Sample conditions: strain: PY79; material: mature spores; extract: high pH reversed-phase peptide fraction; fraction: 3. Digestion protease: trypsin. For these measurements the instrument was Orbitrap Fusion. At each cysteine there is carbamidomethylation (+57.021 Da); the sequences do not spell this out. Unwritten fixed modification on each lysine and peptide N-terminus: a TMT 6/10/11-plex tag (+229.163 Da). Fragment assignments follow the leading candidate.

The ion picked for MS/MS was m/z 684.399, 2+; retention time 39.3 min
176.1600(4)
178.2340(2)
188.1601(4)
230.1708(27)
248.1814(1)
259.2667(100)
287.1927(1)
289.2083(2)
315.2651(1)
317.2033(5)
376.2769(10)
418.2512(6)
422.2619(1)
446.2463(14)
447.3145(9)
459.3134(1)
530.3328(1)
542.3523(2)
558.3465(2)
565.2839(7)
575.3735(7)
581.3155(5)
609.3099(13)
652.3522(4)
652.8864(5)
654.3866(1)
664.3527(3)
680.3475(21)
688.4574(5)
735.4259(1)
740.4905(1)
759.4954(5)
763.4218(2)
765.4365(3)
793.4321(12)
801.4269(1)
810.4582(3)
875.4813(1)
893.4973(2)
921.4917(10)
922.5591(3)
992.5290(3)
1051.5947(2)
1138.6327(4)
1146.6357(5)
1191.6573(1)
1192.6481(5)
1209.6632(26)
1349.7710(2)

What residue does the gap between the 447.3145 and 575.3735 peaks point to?
Here the gap is 128.0590, a match for glutamine (Q) with its residue mass of 128.0586.

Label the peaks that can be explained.
376.2769 [y1 +K] | 447.3145 [y2 +A] | 575.3735 [y3 +Q] | 688.4574 [y4 +L] | 759.4954 [y5 +A] | 922.5591 [y6 +Y] | 1051.5947 [y7 +E] | 317.2033 [b1 +S] | 446.2463 [b2 +E] | 609.3099 [b3 +Y] | 680.3475 [b4 +A] | 793.4321 [b5 +L] | 921.4917 [b6 +Q] | 992.5290 [b7 +A] | 558.3465 [y3-NH3] | 289.2083 [a1] | 418.2512 [a2] | 581.3155 [a3] | 652.3522 [a4] | 765.4365 [a5] | 893.4973 [a6] | 230.1708 [tag ion]

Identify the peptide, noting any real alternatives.
1. SEYALQAK: 0.99

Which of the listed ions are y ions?
y1, y2, y3, y4, y5, y6 and y7.

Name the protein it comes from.
Bifunctional protein GlmU (glmU, A0A6M4JBW5), residues 68 to 75.

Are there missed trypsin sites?
No site was missed.

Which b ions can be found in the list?
b1, b2, b3, b4, b5, b6 and b7.